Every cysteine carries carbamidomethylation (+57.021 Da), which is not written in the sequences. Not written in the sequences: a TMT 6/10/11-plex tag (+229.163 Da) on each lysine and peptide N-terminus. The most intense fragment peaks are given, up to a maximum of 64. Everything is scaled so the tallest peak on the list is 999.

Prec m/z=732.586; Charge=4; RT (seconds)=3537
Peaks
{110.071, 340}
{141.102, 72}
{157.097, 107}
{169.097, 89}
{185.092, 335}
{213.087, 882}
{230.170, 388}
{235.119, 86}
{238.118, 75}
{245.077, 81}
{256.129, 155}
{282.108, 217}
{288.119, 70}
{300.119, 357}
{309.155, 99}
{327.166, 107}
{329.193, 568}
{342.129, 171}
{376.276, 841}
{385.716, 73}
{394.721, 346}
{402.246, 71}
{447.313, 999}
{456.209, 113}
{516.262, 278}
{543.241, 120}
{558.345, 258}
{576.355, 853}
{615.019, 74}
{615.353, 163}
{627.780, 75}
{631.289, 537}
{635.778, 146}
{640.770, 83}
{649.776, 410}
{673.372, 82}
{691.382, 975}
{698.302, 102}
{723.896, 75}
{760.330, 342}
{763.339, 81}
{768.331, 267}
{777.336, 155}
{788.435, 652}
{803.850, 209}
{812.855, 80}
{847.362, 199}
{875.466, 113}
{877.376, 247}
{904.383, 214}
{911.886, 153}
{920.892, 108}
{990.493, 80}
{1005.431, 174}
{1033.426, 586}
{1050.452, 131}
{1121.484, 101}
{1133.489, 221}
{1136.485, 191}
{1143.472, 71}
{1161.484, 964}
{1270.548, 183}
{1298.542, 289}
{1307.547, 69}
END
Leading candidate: GGGDDESGEQHPASAESPDSPDEAK
Certainty: firm, 99%
PTMs: only the fixed ones
Chemical formula: C113[13C]8H185N31[15N]2O51
Cleavages seen: 20 of 24
Peak annotations:
376.276: y1
447.313: y2
576.355: y3
691.382: y4
788.435: y5
394.721: y5 2+
875.466: y6
990.493: y7
516.262: b4
631.289: b5
760.330: b6
847.362: b7
904.383: b8
1033.426: b9
1161.484: b10
1298.542: b11
649.776: b11 2+
698.302: b12 2+
777.336: b14 2+
812.855: b15 2+
877.376: b16 2+
920.892: b17 2+
558.345: y3-H2O
673.372: y4-H2O
385.716: y5-H2O 2+
1143.472: b10-H2O
640.770: b11-H2O 2+
768.331: b14-H2O 2+
803.850: b15-H2O 2+
911.886: b17-H2O 2+
1005.431: a9
1133.489: a10
1270.548: a11
141.102: internal-PA-CO
157.097: internal-SP-CO
169.097: internal-PA
185.092: internal-SP
213.087: internal-PD
235.119: internal-HP
238.118: internal-PAS-H2O
245.077: internal-DE
256.129: internal-PAS
282.108: internal-SPD-H2O
288.119: internal-SAE
300.119: internal-SPD
327.166: internal-PASA
342.129: internal-PDE
456.209: internal-PASAE
543.241: internal-PASAES
110.071: immonium H
230.170: whole tag

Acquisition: Species of origin: Sus scrofa domesticus. Recorded for this sample: material: lung tissue; tmt mix: control and hydrogen sulfide inhalation lung samples; fraction: fraction 4. Protease used: trypsin. Spectra from Orbitrap Fusion Lumos, fragmentation method HCD.